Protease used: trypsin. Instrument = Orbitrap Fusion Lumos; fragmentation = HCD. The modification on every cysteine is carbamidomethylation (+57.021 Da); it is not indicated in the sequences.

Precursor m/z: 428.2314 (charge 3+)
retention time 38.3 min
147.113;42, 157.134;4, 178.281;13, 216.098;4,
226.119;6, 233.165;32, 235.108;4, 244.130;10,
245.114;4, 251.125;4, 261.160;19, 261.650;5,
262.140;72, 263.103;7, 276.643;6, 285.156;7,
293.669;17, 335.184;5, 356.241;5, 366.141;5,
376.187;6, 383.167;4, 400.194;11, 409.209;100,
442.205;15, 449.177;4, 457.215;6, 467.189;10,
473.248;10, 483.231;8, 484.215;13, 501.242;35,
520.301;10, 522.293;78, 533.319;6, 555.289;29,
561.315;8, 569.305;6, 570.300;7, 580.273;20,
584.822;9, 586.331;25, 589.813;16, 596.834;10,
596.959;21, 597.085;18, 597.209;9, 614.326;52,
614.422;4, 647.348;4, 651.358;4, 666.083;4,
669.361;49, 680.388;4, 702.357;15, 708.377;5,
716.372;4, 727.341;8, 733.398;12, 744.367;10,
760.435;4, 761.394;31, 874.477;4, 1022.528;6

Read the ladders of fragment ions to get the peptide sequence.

For precursor m/z 428.2314 and charge 3+: neutral mass 1281.672 Da.

y ions read from the C-terminal end; the starting point is water plus a proton (19.018):
y1 147.113: +128.095 = K
y2 262.140: +115.027 = D
y3 409.209: +147.069 = F
y4 522.293: +113.084 = L/I
y5 669.361: +147.068 = F
Last y -> MH+ (whole peptide): 613.32 = a stretch of undetermined residues

b-ion ladder, read starting at the N-terminus, from a single proton (1.007):
b(n) 400.194: +399.187 = a stretch of undetermined residues
b(n) 501.242: +101.048 = T
b(n) 614.326: +113.084 = L/I
b(n) 761.394: +147.068 = F
b(n) 874.477: +113.083 = L/I
Taking water and the last b ion from MH+ leaves 390.19 = a stretch of undetermined residues

Partial sequence: [399.187 Da]TLFLFDK. Any L could be I.

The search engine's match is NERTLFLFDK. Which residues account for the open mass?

399.187: NER, 399.187 by calculation
Whole peptide: calculated 1281.672 Da, measured 1281.672.

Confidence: 99%
Assigned peaks:
m/z 147.113: y1
m/z 216.098: a2
m/z 233.165: int. LF-CO
m/z 235.108: int. FD-CO
m/z 244.130: y2-H2O
m/z 245.114: y2-NH3
m/z 251.125: b4 2+
m/z 261.160: int. LF
m/z 261.650: y4 2+
m/z 262.140: y2
m/z 263.103: int. FD
m/z 335.184: y5 2+
m/z 376.187: int. LFD
m/z 383.167: b3-NH3
m/z 400.194: b3
m/z 409.209: y3
m/z 473.248: a4
m/z 483.231: b4-H2O
m/z 484.215: b4-NH3
m/z 501.242: b4
m/z 520.301: y8 2+
m/z 522.293: y4
m/z 584.822: y9 2+
m/z 586.331: a5
m/z 614.326: b5
m/z 669.361: y5
m/z 733.398: a6
m/z 744.367: b6-NH3
m/z 761.394: b6
m/z 874.477: b7